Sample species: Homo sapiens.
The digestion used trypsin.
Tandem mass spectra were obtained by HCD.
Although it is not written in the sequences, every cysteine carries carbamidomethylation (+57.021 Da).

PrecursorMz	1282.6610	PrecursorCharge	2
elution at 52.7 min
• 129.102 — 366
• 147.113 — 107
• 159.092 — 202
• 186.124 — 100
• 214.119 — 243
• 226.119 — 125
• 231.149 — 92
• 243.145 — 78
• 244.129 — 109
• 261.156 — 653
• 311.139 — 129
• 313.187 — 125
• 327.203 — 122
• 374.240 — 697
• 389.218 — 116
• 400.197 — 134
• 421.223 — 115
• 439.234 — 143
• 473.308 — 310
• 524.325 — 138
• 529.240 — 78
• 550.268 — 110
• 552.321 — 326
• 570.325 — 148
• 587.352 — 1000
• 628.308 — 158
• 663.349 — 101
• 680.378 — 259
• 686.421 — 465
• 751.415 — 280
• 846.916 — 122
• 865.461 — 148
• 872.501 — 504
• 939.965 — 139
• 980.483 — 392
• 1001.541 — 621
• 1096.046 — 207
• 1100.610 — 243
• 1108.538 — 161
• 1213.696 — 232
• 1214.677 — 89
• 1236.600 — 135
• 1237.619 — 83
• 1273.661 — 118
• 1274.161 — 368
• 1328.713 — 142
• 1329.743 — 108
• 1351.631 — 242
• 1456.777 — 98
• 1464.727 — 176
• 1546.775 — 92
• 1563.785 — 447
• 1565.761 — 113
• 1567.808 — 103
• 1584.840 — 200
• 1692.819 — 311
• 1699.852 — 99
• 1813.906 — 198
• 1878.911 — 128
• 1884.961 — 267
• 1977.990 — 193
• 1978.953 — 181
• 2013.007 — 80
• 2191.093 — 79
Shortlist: {"KYFLQANDQQDLVEWVNVLNK": "confident, 99%"}
Formula: C117H178N30O35 | Calculated mass: 2563.3071 Da | Matched intensity: 92% | Cleavages seen: 18 of 20 | Observed mass: 2563.307 Da
Peak labels: 587.352 is y5+ | 374.240 is y3+ | 261.156 is y2+ | 1001.541 is y8+ | 872.501 is y7+ | 686.421 is y6+ | 1563.785 is b13+ | 980.483 is b8+ | 1274.161 is p-NH3++ | 129.102 is y1-H2O+ | 552.321 is b4+ | 1692.819 is b14+ | 473.308 is y4+ | 751.415 is b6+ | 1884.961 is y16+ | 680.378 is b5+ | 1100.610 is y9+ | 214.119 is VN internal | 1351.631 is b11+ | 1213.696 is y10+ | 1096.046 is b18++ | 159.092 is immonium W | 1584.840 is y13+ | 1813.906 is y15+ | 1977.990 is b16+ | 1464.727 is b12+ | 1108.538 is b9+ | 570.325 is y5-NH3+ | 865.461 is b7+ | 439.234 is b3+ | 1328.713 is y11+ | 939.965 is b15++ | 524.325 is a4+ | 1236.600 is b10+ | 400.197 is WVN internal | 311.139 is YF internal | 1878.911 is b15+ | 313.187 is LQA internal | 846.916 is b14++ | 327.203 is NVL internal | 1273.661 is p-H2O++ | 389.218 is FLQ internal | 421.223 is b3-H2O+ | 244.129 is y2-NH3+ | 147.113 is y1+ | 1567.808 is y13-NH3+ | 663.349 is b5-NH3+ | 186.124 is VN-CO internal | 1699.852 is y14+ | 1456.777 is y12+ | 1546.775 is b13-NH3+ | 2013.007 is y17+ | 2191.093 is b18+ | 243.145 is y2-H2O+ | 529.240 is EWVN internal